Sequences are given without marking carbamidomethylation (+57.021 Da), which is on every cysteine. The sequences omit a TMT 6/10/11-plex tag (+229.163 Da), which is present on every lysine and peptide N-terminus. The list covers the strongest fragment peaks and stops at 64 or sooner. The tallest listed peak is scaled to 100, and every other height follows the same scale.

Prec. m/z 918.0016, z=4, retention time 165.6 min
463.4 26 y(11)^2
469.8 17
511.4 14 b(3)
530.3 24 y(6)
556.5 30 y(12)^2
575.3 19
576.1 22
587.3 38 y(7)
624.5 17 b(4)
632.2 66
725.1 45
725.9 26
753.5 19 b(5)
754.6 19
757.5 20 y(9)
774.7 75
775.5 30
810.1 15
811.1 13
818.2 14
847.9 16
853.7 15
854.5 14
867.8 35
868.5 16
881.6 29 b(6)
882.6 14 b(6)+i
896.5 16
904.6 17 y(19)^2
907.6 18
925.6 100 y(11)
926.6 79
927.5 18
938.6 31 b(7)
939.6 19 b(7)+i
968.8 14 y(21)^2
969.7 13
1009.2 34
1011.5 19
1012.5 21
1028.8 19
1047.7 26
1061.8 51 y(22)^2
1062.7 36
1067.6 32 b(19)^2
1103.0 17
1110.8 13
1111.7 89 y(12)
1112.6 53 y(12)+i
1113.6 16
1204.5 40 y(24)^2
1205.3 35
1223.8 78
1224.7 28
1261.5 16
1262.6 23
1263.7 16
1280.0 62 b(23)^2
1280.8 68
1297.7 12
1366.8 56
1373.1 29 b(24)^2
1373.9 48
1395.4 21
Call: LPALEQGPGGLWVWGATAVAQLLWPAGLGGPGGSR
ID confidence: very high
Modifications: only the fixed ones; Explained intensity: 39%; Backbone bonds with an ion: 15 of 34; Species: Homo sapiens; Precursor neutral mass: 3667.977 Da; Stretches of unproven order: L1-A3, P8-L11, W12-V13, G15-A16, T17-V19, A20-L23, P25-A26, G27-L28, G30-R35

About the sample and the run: organism=Homo sapiens. Digested with trypsin. Fragmentation was carried out by CID, with Orbitrap Fusion Lumos as the instrument. Low-resolution MS/MS; allow 0.5 m/z on fragment masses.